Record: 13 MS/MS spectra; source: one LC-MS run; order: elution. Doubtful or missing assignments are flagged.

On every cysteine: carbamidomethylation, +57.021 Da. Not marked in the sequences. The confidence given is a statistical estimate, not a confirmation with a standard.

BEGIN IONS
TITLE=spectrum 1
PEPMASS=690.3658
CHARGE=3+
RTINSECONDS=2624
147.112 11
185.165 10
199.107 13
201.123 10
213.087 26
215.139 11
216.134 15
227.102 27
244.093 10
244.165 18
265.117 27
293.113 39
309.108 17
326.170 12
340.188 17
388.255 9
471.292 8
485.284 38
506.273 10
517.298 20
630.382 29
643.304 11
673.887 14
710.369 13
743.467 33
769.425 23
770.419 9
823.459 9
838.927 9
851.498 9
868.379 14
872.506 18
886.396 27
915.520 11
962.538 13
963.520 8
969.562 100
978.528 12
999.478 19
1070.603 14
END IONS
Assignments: 147.11 y1+, 388.26 y3+, 517.30 y4+, 630.38 y5+, 743.47 y6+, 872.51 y7+, 969.56 y8+, 485.28 y8++, 1070.60 y9+, 216.13 b2+, 643.30 b5+, 886.40 b7+, 999.48 b8+, 199.11 b2-NH3+, 868.38 b7-H2O+, 215.14 internal IT, 227.10 internal PE, 244.09 internal N[Deamidated]Q, 265.12 internal YT, 340.19 internal PEI, 710.37 internal PEIIEQ
Possible sequences: {"SKYTYN[Deamidated]QITPEIIEQLK": 0.75, "SKYTYNQ[Deamidated]ITPEIIEQLK": 0.20}
Too few site-determining ions to place the modification firmly.
Species: Pseudoramibacter alactolyticus | Measured neutral mass: 2068.076 Da

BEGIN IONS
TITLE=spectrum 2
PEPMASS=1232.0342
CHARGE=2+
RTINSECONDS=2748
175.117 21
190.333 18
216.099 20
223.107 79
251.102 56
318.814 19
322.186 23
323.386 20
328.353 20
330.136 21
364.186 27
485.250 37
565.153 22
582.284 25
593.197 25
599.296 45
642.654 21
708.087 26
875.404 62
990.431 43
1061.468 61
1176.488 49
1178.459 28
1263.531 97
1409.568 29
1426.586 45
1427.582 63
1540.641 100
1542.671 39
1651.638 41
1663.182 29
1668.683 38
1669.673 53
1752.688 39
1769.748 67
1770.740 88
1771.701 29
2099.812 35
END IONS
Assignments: 175.12 y1+, 322.19 y2+, 485.25 y3+, 599.30 y4+, 875.40 y6+, 990.43 y7+, 1061.47 y8+, 1176.49 y9+, 1263.53 y10+, 1426.59 y11+, 1540.64 y12+, 1668.68 y13+, 1769.75 y14+, 251.10 b2+, 364.19 b3+, 1409.57 y11-NH3+, 1651.64 y13-NH3+, 1752.69 y14-NH3+, 223.11 a2+, 216.10 internal SQ, 1427.58 y11+ isotope, 1669.67 y13+ isotope, 1770.74 y14+ isotope
Possible sequences: {"SYINSQTQNYSDADFENYFR isolated at M+1": 0.98}
Calculated mass: 2461.0458 Da | Species: Pseudoramibacter alactolyticus | Measured neutral mass: 2462.054 Da (M+1 peak)

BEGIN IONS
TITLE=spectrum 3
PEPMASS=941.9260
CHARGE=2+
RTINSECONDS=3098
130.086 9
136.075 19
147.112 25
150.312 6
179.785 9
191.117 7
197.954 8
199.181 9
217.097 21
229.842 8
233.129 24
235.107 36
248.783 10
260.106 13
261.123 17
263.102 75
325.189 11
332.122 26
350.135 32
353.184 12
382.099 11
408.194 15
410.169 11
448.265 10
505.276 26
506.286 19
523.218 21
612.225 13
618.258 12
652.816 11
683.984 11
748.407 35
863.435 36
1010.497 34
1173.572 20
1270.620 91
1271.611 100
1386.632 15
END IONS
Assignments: 147.11 y1+, 448.27 y4+, 505.28 y5+, 748.41 y8+, 863.44 y9+, 1010.50 y10+, 1173.57 y11+, 1270.62 y12+, 263.10 b2+, 410.17 b3+, 612.23 b5+, 130.09 y1-NH3+, 235.11 a2+, 233.13 internal PY-CO, 260.11 internal GMA, 261.12 internal PY, 332.12 internal DFS-H2O, 350.14 internal DFS, 408.19 internal PYF, 523.22 internal DPYF, 136.08 Y immonium
Possible sequences: {"FDFSDPYFDSGVGMAVK isolated at M+1": 0.99}
Calculated mass: 1880.8291 Da | Species: Pseudoramibacter alactolyticus | Measured neutral mass: 1881.837 Da (M+1 peak)

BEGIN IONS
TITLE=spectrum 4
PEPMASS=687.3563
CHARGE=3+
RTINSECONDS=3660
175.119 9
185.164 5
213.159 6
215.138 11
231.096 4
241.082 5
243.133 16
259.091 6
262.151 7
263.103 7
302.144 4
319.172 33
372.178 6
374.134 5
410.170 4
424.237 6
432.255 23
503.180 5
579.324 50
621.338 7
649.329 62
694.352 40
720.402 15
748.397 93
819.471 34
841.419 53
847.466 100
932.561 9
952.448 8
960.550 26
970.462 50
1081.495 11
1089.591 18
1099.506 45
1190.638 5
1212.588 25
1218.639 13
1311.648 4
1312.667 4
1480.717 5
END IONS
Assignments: 175.12 y1+, 262.15 y2+, 319.17 y3+, 432.26 y4+, 579.32 y5+, 694.35 y6+, 841.42 y7+, 970.46 y8+, 1099.51 y9+, 1212.59 y10+, 1311.65 y11+, 649.33 b5+, 748.40 b6+, 847.47 b7+, 424.24 b7++, 960.55 b8+, 1089.59 b9+, 1218.64 b10+, 1480.72 b12+, 302.14 y3-NH3+, 952.45 y8-H2O+, 1081.50 y9-H2O+, 621.34 a5+, 720.40 a6+, 819.47 a7+, 932.56 a8+, 1190.64 a10+, 185.16 internal VL-CO, 213.16 internal VL, 215.14 internal LE-CO, 231.10 internal TE, 241.08 internal EE-H2O, 243.13 internal LE, 259.09 internal EE, 263.10 internal FD, 372.18 internal LEE, 410.17 internal FDF
Possible sequences: {"RYVTEVVLEEFDFIGSR isolated at M+1": 0.99}
Calculated mass: 2058.0422 Da | Species: Pseudoramibacter alactolyticus | Measured neutral mass: 2059.047 Da (M+1 peak)

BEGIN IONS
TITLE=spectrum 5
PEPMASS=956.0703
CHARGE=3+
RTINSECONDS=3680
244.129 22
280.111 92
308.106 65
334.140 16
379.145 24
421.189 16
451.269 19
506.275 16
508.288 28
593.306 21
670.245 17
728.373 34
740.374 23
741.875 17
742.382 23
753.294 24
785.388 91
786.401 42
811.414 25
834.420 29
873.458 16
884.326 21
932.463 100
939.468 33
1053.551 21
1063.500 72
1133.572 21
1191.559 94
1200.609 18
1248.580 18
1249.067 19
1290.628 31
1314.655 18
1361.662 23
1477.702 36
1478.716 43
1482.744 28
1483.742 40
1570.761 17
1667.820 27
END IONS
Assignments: 451.27 y3+, 508.29 y4+, 728.37 y6+, 785.39 y7+, 932.46 y8+, 1063.50 y9+, 1191.56 y10+, 1290.63 y11+, 1361.66 y12+, 308.11 b2+, 379.15 b3+, 753.29 b7+, 884.33 b8+, 280.11 a2+
Possible sequences: {"CFASDTAMECTTEAVQMFGGYGYIR isolated at M+1": 0.99}
Calculated mass: 2864.1914 Da | Species: Pseudoramibacter alactolyticus | Measured neutral mass: 2865.189 Da (M+1 peak)

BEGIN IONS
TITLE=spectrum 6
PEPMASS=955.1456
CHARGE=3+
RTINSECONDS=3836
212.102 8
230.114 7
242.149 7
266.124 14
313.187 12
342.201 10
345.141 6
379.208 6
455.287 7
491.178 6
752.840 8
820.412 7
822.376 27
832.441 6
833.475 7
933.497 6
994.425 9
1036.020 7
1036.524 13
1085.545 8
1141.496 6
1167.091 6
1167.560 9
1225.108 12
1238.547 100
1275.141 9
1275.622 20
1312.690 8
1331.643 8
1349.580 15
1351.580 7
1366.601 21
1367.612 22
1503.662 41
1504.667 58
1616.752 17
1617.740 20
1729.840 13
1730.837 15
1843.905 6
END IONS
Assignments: 822.38 y6+, 994.43 y8+, 1141.50 y9+, 1238.55 y10+, 1366.60 y11+, 1503.66 y12+, 1616.75 y13+, 1729.84 y14+, 1036.02 y17++, 1085.55 y18++, 1167.09 y19++, 313.19 b3+, 1349.58 y11-NH3+, 212.10 internal QT-H2O, 230.11 internal QT, 242.15 internal LQ, 266.12 internal HQ, 342.20 internal DLL, 345.14 internal QTD, 379.21 internal IHQ, 455.29 internal DLLL, 1036.52 y17++ isotope, 1367.61 y11+ isotope, 1504.67 y12+ isotope, 1730.84 y14+ isotope
Possible sequences: {"ALQTDYVDLLLIHQPFGDYYGTYR isolated at M+2": 0.99}
Calculated mass: 2860.4072 Da | Species: Pseudoramibacter alactolyticus | Measured neutral mass: 2862.415 Da (M+2 peak)

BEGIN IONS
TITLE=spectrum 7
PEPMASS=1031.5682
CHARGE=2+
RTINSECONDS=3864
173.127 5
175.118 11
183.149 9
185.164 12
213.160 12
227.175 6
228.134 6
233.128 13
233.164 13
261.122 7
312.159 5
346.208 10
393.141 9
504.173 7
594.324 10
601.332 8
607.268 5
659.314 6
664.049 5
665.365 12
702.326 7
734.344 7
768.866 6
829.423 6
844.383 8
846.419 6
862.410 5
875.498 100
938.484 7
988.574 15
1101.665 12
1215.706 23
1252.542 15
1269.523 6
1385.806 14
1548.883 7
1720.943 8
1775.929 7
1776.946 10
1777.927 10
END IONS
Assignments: 346.21 y3+, 594.32 y5+, 665.37 y6+, 875.50 y8+, 988.57 y9+, 1101.67 y10+, 1215.71 y11+, 1385.81 y13+, 1548.88 y14+, 1720.94 y16+, 213.16 b2+, 734.34 b7+, 659.31 b6-H2O+, 829.42 b8-H2O+, 185.16 a2+, 227.18 internal LL, 228.13 internal IN, 393.14 internal N[Deamidated]GYG, 601.33 internal PLATFA
Possible sequences: {"VLEN[Deamidated]GYGINLLPLATFAQK": 0.90}
Calculated mass: 2061.1146 Da | Error: +3.5 ppm | Species: Pseudoramibacter alactolyticus | Measured neutral mass: 2061.122 Da

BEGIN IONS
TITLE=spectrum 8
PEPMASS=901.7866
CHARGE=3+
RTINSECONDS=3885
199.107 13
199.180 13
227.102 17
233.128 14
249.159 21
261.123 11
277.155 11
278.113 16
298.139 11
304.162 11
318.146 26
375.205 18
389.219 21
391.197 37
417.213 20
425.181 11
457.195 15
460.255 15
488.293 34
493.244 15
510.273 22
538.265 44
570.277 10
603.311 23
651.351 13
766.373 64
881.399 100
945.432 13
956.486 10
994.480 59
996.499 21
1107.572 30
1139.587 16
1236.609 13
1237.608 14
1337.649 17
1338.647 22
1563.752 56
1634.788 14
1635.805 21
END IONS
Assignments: 304.16 y2+, 603.31 y5+, 766.37 y6+, 881.40 y7+, 994.48 y8+, 1107.57 y9+, 1236.61 y10+, 1337.65 y11+, 1563.75 y13+, 1634.79 y14+, 277.16 b2+, 391.20 b3+, 538.27 b4+, 651.35 b5+, 249.16 a2+, 510.27 a4+, 199.11 internal PE-CO, 227.10 internal PE, 233.13 internal PY-CO, 261.12 internal PY, 278.11 internal YN, 298.14 internal APE, 318.15 internal PYG, 375.21 internal NFI, 417.21 internal PYGV, 425.18 internal YNF, 457.20 internal PETE, 570.28 internal PETEL, 1237.61 y10+ isotope, 1338.65 y11+ isotope, 1635.81 y14+ isotope
Possible sequences: {"LYNFIPYGVAPETELIDYDAIER isolated at M+2": 0.99}
Calculated mass: 2700.3323 Da | Species: Pseudoramibacter alactolyticus | Measured neutral mass: 2702.338 Da (M+2 peak)

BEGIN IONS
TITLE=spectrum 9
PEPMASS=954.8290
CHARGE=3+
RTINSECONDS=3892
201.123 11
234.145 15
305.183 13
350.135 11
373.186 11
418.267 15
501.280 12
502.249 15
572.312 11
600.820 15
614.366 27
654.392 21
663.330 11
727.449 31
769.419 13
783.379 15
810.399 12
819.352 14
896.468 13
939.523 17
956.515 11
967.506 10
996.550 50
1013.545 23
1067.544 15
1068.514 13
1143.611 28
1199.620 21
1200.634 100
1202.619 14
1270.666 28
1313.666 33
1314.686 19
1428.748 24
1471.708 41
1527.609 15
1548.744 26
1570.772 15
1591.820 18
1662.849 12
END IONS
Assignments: 234.15 y2+, 305.18 y3+, 418.27 y4+, 654.39 y6+, 769.42 y7+, 939.52 y9+, 996.55 y10+, 1143.61 y11+, 572.31 y11++, 1200.63 y12+, 600.82 y12++, 1428.75 y14+, 1591.82 y15+, 1662.85 y16+, 501.28 b4+, 614.37 b5+, 727.45 b6+, 956.52 b9+, 1013.55 b10+, 1199.62 b11+, 1270.67 b12+, 1548.74 b14+, 1314.69 b25++, 201.12 y4-NH3++, 350.14 internal AYD, 373.19 internal SVW
Possible sequences: {"KSVWIIGGDGWAYDIGFGGLDHVLASK isolated at M+1": 0.99}
Calculated mass: 2860.4548 Da | Species: Pseudoramibacter alactolyticus | Measured neutral mass: 2861.465 Da (M+1 peak)

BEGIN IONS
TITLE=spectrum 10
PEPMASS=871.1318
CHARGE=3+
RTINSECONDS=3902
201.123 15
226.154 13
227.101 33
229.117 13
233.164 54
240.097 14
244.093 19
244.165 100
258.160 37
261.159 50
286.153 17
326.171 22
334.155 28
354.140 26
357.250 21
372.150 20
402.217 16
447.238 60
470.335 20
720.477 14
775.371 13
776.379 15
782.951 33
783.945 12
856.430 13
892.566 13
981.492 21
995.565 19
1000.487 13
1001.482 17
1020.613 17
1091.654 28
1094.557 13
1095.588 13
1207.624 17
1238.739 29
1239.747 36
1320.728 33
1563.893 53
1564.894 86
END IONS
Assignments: 244.17 y2+, 357.25 y3+, 470.34 y4+, 720.48 y6+, 892.57 y8+, 1020.61 y9+, 1091.65 y10+, 1238.74 y11+, 1563.89 y14+, 261.16 b2+, 447.24 b3+, 226.15 y2-H2O+, 233.16 a2+, 201.12 internal VE-CO, 227.10 internal EP, 229.12 internal VE, 244.09 internal NE, 258.16 internal WV-CO, 286.15 internal WV, 326.17 internal PEV, 334.16 internal FW, 354.14 internal EQN-H2O, 372.15 internal EQN, 1239.75 y11+ isotope, 1564.89 y14+ isotope
Possible sequences: {"IFWVEQNEPEVFAQTAHILLPK isolated at M+2": 0.95}
Calculated mass: 2608.3690 Da | Species: Pseudoramibacter alactolyticus | Measured neutral mass: 2610.374 Da (M+2 peak)

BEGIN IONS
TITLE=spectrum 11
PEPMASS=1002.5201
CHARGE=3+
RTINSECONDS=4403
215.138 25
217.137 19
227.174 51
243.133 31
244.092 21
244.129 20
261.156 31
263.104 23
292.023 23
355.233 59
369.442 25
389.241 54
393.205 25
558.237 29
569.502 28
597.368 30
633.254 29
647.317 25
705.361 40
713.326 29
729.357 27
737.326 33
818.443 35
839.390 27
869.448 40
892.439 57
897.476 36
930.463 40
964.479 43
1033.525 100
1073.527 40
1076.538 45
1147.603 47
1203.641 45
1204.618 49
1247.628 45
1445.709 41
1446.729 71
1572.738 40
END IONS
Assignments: 389.24 y3+, 705.36 y6+, 818.44 y7+, 1033.53 y9+, 1203.64 y11+, 1446.73 y13+, 227.17 b2+, 355.23 b3+, 597.37 b5+, 1445.71 b12+, 892.44 b15-H2O++
Possible sequences: {"IIQIEEERFDATIDQGLSQLNAMLEK isolated at M+1": 0.90}
Calculated mass: 3003.5223 Da | Species: Pseudoramibacter alactolyticus | Measured neutral mass: 3004.538 Da (M+1 peak)

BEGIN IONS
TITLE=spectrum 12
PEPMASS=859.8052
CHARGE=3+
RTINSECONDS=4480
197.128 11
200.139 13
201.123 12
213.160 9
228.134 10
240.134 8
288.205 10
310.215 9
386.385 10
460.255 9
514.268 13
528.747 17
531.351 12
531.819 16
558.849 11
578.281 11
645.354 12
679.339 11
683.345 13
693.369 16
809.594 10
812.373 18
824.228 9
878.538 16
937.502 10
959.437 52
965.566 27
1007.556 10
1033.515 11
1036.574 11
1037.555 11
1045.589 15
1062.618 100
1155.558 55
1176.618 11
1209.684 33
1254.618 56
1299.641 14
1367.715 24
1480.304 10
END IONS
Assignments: 531.35 y5+, 878.54 y8+, 965.57 y9+, 1062.62 y10+, 531.82 y10++, 1209.68 y11+, 228.13 b2+, 812.37 b7+, 959.44 b8+, 528.75 b9++, 1155.56 b10+, 578.28 b10++, 1254.62 b11+, 1367.72 b12+, 201.12 y4-NH3++, 1045.59 y10-NH3+, 679.34 b6-H2O+, 200.14 a2+, 197.13 internal PV, 213.16 internal VI
Possible sequences: {"NLANFHDFPVVIFPSFTVLSAIK isolated at M+1": 0.99}
Calculated mass: 2575.3839 Da | Species: Pseudoramibacter alactolyticus | Measured neutral mass: 2576.394 Da (M+1 peak)

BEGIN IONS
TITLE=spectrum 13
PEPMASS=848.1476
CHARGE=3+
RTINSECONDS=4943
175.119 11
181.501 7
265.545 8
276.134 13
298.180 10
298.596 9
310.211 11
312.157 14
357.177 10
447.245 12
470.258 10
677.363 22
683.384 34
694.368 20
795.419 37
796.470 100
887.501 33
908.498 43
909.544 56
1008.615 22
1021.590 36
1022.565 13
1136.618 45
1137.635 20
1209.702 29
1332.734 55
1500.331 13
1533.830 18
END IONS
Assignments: 175.12 y1+, 694.37 y5+, 795.42 y6+, 908.50 y7+, 1021.59 y8+, 1136.62 y9+, 1332.73 y11+, 1533.83 y13+, 683.38 b6+, 796.47 b7+, 909.54 b8+, 1008.62 b9+, 1209.70 b11+, 312.16 internal PVD
Possible sequences: {"NRDAILLIVSNPVDILTYVAWR isolated at M+1": 0.99}
Calculated mass: 2540.4115 Da | Species: Pseudoramibacter alactolyticus | Measured neutral mass: 2541.421 Da (M+1 peak)

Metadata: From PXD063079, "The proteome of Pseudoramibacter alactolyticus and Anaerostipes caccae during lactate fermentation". Species in the dataset: Anaerostipes caccae and Pseudoramibacter alactolyticus. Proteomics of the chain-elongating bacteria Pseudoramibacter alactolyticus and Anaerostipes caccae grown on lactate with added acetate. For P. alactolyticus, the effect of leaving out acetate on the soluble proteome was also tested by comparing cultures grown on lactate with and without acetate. Conditions of this sample: material: cells; time: mid-exponential phase. The proteins were cleaved with trypsin. The mass spectrometer used was Q Exactive, with HCD as the fragmentation method.